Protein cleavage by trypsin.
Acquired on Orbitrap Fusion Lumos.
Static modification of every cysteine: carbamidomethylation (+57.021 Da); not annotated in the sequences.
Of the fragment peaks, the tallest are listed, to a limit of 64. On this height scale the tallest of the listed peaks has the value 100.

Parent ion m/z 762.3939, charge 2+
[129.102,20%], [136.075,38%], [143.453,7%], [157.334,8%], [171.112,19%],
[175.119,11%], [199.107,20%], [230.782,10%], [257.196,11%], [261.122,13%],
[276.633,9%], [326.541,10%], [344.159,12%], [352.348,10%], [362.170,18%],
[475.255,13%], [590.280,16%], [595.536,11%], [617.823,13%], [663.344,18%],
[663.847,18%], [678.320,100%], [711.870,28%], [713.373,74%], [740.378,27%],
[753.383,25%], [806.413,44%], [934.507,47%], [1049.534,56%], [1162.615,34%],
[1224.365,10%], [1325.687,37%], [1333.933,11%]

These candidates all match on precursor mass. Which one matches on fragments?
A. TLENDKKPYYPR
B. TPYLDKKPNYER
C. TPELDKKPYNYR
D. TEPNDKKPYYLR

B fits best.

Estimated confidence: 99%
Assignments: 136.075 = imm(Y) | 171.112 = a(2) | 175.119 = y(1) | 199.107 = b(2) | 257.196 = internal-KK | 261.122 = internal-PY | 344.159 = b(3)-H2O | 362.170 = b(3) | 475.255 = b(4) | 590.280 = b(5) | 663.344 = y(10)^2 | 663.847 = y(10)^2 M+1 | 678.320 = y(5) | 711.870 = y(11)^2 | 753.383 = precursor-H2O^2 | 806.413 = y(6) | 934.507 = y(7) | 1049.534 = y(8) | 1162.615 = y(9) | 1325.687 = y(10)